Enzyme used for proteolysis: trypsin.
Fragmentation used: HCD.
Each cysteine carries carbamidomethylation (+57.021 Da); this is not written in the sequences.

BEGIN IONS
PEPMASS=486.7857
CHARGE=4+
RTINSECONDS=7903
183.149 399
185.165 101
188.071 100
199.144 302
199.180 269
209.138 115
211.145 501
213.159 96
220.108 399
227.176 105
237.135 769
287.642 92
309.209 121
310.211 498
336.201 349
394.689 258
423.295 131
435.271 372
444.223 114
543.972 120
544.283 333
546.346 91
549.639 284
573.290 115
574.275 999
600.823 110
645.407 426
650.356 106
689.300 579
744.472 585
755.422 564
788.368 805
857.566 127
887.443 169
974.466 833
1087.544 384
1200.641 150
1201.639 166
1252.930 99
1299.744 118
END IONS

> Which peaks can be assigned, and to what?
- y4, 574.275
- y4^2, 287.642
- y5, 689.300
- y6, 788.368
- y6^2, 394.689
- y7, 887.443
- y7^2, 444.223
- y8, 974.466
- y9, 1087.544
- y9^2, 544.283
- y10, 1200.641
- y10^2, 600.823
- y11^2, 650.356
- y13^2, 755.422
- y14^3, 549.639
- b2, 199.144
- b4, 435.271
- b6, 645.407
- b7, 744.472
- b8, 857.566
- int. PL-28, 183.149
- int. LV-28, 185.165
- int. LL-28, 199.180
- int. VH-28, 209.138
- int. PL, 211.145
- int. LV, 213.159
- int. LL, 227.176
- int. VH, 237.135
- int. PLV, 310.211
- int. VVH, 336.201
- int. PLVL, 423.295
- y10 isotope, 1201.639

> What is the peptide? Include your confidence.
1. VVVHPLVLLSVVDHFN[Deamidated]R | 99%